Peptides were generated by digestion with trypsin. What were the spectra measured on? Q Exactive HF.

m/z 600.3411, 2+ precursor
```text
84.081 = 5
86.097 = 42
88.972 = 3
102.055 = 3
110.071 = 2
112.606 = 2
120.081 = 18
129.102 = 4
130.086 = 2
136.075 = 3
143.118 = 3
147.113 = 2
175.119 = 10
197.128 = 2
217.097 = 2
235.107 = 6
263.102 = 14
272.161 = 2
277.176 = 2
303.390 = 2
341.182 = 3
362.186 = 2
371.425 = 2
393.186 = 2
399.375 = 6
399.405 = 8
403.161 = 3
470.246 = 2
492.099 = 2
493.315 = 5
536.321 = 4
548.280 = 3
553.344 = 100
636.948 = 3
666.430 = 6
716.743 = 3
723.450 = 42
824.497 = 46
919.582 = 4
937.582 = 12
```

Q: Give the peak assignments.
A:
- y1, 175.119
- y5, 553.344
- y5(2+), 277.176
- y6, 666.430
- y7, 723.450
- y8, 824.497
- y9, 937.582
- b2, 263.102
- y5-NH3, 536.321
- a2, 235.107
- internal LTG, 272.161
- Imm-L/I, 86.097
- Imm-F, 120.081

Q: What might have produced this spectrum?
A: {"FDLTGIPPALR": "99%"}

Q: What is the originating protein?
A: Putative heat shock protein 70 (Hsp70) (G4V910), residues 477 to 487.